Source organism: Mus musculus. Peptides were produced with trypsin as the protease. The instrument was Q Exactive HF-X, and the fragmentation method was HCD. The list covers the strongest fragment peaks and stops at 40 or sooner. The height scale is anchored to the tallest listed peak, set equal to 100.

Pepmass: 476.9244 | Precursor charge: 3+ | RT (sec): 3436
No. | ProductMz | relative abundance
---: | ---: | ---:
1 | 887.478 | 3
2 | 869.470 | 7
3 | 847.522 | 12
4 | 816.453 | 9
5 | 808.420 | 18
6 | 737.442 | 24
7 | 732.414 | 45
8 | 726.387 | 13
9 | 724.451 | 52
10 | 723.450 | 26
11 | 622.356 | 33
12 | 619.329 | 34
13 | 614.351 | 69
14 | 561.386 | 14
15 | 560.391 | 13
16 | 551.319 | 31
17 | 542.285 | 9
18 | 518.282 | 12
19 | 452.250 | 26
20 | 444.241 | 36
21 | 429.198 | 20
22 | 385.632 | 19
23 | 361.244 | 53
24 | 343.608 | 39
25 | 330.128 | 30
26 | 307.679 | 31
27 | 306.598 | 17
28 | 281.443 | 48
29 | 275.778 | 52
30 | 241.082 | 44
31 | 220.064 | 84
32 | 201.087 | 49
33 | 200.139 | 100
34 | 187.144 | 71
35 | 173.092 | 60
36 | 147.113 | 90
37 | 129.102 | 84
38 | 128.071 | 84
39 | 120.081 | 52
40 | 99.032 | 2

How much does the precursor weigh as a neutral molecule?
Evaluating 3 × (m/z − 1.00728) gives 1427.751 Da.

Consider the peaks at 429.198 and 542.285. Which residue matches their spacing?
Gap of 113.087 observed, consistent with residue mass 113.084 for leucine or isoleucine (L/I).

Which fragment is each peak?
ion	m/z
y1	147.113
y5	614.351
y5++	307.679
y7	816.453
y8	887.478
y8++	444.241
b2	201.087
b4	429.198
b5	542.285
y1-H2O	129.102
y8-H2O	869.470
a2	173.092

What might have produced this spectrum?
1. AELDIATTPELQK [99%]